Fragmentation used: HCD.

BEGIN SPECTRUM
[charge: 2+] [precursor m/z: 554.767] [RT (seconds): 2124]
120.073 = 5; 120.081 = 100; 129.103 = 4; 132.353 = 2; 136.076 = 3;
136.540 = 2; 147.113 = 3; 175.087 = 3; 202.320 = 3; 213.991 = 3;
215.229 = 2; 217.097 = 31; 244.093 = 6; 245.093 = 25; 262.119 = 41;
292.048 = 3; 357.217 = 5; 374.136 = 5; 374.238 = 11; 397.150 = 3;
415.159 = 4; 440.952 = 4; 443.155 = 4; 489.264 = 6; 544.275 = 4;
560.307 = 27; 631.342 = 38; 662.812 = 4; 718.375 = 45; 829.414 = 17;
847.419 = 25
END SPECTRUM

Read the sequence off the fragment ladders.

Neutral mass 1107.519 Da (precursor m/z 554.767, 2+).

y series read C-terminus first; origin at water plus a proton (19.018):
y1 147.113: +128.095 = K
y3 374.238: +227.125 = a gap, perhaps A + R, or L/I + N, or Q + V
y4 489.264: +115.026 = D
y5 560.307: +71.043 = A
y6 631.342: +71.035 = A
y7 718.375: +87.033 = S
y8 847.419: +129.044 = E
From the final y ion to the whole peptide (MH+): 261.11 = a gap, perhaps F + N

Reading, N- to C-terminus: <gap 261.11>ESAAD<gap 227.125>K (unresolved stretches are given as masses).

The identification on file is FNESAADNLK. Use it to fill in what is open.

FN weighs 261.111, for the gap of 261.11.
NL weighs 227.127, for the gap of 227.125.
The peptide's calculated mass is 1107.520 Da.

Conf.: 99%
Assigned peaks: 120.081 (immonium F); 129.103 (y(1)-18); 147.113 (y(1)); 244.093 (internal NE); 245.093 (b(2)-17); 262.119 (b(2)); 357.217 (y(3)-17); 374.136 (b(3)-17); 374.238 (y(3)); 489.264 (y(4)); 560.307 (y(5)); 631.342 (y(6)); 718.375 (y(7)); 829.414 (y(8)-18); 847.419 (y(8))